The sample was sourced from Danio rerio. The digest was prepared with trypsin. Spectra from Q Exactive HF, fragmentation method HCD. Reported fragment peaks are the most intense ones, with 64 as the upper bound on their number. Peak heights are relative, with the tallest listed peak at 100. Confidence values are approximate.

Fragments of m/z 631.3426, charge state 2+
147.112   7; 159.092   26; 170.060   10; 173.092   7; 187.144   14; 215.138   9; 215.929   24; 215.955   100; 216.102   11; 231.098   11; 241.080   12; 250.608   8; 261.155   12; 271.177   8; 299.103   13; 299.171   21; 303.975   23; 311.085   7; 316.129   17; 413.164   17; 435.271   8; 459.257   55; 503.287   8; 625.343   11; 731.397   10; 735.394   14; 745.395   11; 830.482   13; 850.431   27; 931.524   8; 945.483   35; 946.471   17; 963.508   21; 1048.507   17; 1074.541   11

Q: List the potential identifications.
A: LGQLDYLPSQK
Reliability: high, 99%

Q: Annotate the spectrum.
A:
  459.257 y4
  850.431 y7
  299.171 b3
  963.508 y8
  946.471 y8-NH3
  735.394 y6
  1074.541 y9-NH3
  271.177 a3
  147.112 y1

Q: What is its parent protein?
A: Gna13a protein (gna13a, Q4VBH5), residues 183 to 193.

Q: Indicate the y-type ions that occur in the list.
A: y1, y4, y6, y7 and y8.